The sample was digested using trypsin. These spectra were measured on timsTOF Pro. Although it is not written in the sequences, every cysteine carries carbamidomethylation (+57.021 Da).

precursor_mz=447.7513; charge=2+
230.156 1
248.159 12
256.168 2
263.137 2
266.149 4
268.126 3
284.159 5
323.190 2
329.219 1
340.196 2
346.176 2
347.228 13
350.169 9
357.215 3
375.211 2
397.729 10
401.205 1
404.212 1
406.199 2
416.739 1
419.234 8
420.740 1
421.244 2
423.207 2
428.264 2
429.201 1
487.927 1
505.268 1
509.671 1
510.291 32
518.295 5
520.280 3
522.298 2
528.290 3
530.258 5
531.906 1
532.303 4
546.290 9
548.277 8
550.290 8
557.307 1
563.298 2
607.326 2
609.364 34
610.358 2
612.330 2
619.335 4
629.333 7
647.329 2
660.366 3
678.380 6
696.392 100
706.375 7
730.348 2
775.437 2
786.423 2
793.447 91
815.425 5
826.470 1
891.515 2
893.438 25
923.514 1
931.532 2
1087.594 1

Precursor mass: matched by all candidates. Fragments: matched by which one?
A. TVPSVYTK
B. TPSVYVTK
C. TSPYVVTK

The peptide is TPSVYVTK (B). b and y ions matched: 4 for A, 8 for B and 6 for C.

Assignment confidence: confident, 99%
Explained peaks: y(2) (248.159) | y(3) (347.228) | y(4) (510.291) | y(5) (609.364) | y(6) (696.392) | y(7) (793.447) | b(5) (548.277) | b(6) (647.329) | y(3)-H2O (329.219) | y(6)-H2O (678.380) | y(7)-H2O (775.437) | b(3)-H2O (268.126) | b(5)-H2O (530.258) | b(6)-H2O (629.333) | VY internal (263.137) | PSV-H2O internal (266.149) | PSV internal (284.159) | SVY internal (350.169) | PSVYV internal (546.290)